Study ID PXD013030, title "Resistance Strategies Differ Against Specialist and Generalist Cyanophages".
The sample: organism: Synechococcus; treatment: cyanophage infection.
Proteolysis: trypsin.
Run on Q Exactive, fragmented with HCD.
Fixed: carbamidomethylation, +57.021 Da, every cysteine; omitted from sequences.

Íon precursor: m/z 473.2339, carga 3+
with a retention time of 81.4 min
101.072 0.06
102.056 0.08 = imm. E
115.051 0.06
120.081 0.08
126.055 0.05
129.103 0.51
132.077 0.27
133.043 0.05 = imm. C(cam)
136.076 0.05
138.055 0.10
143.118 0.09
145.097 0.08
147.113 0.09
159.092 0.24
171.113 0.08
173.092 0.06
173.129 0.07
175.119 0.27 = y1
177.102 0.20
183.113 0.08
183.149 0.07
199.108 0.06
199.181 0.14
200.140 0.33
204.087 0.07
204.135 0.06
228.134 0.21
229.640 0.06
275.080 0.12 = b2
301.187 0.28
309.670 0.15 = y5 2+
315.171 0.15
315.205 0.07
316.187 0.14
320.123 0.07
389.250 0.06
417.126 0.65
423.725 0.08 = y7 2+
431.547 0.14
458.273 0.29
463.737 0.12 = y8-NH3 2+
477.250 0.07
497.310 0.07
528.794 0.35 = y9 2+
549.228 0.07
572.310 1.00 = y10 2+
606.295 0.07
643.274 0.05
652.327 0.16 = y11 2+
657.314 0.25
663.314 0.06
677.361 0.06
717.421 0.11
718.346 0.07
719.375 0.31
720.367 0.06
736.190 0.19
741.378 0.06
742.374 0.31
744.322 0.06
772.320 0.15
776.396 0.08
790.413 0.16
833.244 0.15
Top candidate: NCSLPLDRETGR (near certain, 99%)
Calculated monoisotopic mass: 1416.6780 Da
Matched intensity: 24%
Cleavages seen: 6 of 11
Observed mass: 1416.680 Da